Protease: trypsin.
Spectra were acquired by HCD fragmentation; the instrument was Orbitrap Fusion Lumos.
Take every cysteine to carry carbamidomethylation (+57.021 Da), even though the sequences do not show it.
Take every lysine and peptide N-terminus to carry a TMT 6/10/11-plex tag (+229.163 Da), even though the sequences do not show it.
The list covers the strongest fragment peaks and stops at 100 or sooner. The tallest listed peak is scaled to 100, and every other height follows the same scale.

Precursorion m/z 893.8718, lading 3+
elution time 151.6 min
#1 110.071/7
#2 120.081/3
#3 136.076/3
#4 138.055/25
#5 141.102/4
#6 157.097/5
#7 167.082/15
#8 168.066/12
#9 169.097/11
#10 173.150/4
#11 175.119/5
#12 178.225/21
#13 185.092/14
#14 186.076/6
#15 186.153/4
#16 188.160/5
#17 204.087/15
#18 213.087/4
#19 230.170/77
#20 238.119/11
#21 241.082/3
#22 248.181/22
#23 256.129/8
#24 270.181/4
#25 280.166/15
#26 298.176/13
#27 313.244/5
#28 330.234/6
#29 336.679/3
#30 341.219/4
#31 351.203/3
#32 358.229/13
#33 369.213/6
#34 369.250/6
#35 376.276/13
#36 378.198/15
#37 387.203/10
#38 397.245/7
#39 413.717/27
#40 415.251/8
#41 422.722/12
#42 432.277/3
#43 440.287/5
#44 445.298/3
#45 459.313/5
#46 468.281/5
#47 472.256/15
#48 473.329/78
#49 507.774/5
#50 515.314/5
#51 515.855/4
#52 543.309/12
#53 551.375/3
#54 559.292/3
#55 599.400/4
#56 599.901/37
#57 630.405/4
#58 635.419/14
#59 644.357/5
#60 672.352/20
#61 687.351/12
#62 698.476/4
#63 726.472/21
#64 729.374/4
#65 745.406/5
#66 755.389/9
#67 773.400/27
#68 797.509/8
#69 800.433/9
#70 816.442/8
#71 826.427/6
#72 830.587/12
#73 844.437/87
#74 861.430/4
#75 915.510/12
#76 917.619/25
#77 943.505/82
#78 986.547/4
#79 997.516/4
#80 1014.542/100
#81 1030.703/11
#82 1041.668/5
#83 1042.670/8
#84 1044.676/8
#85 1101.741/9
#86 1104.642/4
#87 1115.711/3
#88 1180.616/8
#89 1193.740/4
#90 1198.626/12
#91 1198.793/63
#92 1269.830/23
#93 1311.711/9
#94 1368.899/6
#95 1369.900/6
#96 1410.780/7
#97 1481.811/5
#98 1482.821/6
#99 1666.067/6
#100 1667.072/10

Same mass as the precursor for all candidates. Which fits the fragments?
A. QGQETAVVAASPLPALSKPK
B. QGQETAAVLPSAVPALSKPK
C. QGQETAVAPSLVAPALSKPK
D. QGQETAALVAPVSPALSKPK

C, that is, QGQETAVAPSLVAPALSKPK. The b and y ion matches total 19 for A, 22 for B, 27 for C and 18 for D.

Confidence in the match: very high, 99%
Peak annotations:
ion	m/z
y1	376.276
y2	473.329
y3	830.587
y4	917.619
y4^2+	459.313
y5	1030.703
y5^2+	515.855
y6	1101.741
y6^2+	551.375
y7	1198.793
y7^2+	599.901
y8	1269.830
y8^2+	635.419
y9	1368.899
y12	1666.067
b1	358.229
b2	415.251
b3	543.309
b4	672.352
b5	773.400
b6	844.437
b7	943.505
b8	1014.542
b10	1198.626
b11	1311.711
b12	1410.780
b13	1481.811
b5-H2O	755.389
b6-H2O	826.427
b8-NH3	997.516
b10-H2O	1180.616
a1	330.234
a3	515.314
a4	644.357
a5	745.406
a6	816.442
a7	915.510
a8	986.547
AP-CO internal	141.102
PS-CO internal	157.097
PS-H2O internal	167.082
AP internal	169.097
PS internal	185.092
APS-H2O internal	238.119
APS internal	256.129
PSL-H2O internal	280.166
PSL internal	298.176
APSL internal	369.213
PSLV internal	397.245
SK internal	445.298
PSLVA internal	468.281
PALSK internal	726.472
tag ion	230.170
y9 M+1	1369.900
b13 M+1	1482.821
y12 M+1	1667.072